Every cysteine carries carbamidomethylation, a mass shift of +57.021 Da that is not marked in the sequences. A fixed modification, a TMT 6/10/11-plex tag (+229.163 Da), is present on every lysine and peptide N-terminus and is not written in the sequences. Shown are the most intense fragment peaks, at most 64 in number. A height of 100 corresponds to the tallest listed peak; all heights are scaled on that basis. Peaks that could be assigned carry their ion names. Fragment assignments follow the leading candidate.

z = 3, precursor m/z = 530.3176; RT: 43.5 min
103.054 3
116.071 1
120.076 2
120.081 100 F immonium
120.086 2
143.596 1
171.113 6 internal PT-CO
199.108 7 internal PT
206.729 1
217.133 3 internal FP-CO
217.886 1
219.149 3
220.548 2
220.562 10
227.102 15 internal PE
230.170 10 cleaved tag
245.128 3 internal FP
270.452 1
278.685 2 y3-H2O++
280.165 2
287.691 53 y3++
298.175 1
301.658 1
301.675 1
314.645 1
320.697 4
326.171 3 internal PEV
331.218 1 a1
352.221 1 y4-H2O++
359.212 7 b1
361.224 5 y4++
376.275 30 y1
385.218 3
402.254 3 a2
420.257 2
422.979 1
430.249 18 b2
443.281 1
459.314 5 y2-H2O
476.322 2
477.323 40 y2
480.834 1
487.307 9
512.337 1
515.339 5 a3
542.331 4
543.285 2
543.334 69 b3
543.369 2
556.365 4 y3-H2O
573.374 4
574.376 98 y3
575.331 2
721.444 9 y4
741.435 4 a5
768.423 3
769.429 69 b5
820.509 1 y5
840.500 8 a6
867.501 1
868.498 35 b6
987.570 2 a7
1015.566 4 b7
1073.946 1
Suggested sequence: EALPEVFPTK
Chance of being right: 99%
Modified residues: only the fixed ones
Molecular formula: C69[13C]8H123N13[15N]2O20
Intensity explained: 89%
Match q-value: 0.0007
Protein match: HU family DNA-binding protein (DQK91_13840, A0A6P1ZEN4)
Protein positions: 13-22
Species: Oceanidesulfovibrio marinus
Measured neutral mass: 1587.931 Da
Order not fixed by the main ion series: P4-E5

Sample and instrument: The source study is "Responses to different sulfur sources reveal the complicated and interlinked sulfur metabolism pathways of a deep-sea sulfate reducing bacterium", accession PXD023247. The material is from Oceanidesulfovibrio marinus. Sample details: run type: fraction series; strain: CS1; material: cells. Enzyme used for proteolysis: trypsin. Fragmentation by HCD; spectra measured on Q Exactive Plus.